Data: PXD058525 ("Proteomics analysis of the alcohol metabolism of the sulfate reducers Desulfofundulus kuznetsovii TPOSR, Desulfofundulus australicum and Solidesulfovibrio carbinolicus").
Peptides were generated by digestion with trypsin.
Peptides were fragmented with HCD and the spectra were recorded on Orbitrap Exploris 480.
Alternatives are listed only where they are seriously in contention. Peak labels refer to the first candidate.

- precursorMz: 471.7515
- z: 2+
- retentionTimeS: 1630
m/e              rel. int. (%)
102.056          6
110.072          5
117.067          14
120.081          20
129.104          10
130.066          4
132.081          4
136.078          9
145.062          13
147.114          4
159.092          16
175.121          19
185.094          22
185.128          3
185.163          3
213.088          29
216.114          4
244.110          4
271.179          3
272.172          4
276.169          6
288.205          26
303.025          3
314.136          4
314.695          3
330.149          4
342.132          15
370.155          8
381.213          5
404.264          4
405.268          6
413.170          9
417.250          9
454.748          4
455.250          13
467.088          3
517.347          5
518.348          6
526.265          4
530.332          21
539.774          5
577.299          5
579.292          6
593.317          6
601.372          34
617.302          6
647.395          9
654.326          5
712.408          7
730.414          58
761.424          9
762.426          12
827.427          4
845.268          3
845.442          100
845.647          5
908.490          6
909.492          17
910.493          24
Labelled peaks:
175.121	y1
288.205	y2
417.250	y3
530.332	y4
601.372	y5
730.414	y6
845.442	y7
213.088	b2
342.132	b3
413.170	b4
271.179	y2-17
712.408	y6-18
827.427	y7-18
185.094	a2
314.136	a3
185.128	int. AL
102.056	imm(E)
Peptide call: PDEALEIR
P(correct): 0.99
Other candidates: none in contention
Elemental formula: C40H67N11O15
Monoisotopic mass: 941.4818 Da
Precursor mass error: +7.0 ppm
Explained intensity: 55%
Cleavages seen: 7 of 7
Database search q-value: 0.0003
Source protein: Chaperone protein HtpG (htpG, A0A4P6HHB8)
Measured neutral mass: 941.488 Da
Order not shown by the fragments: none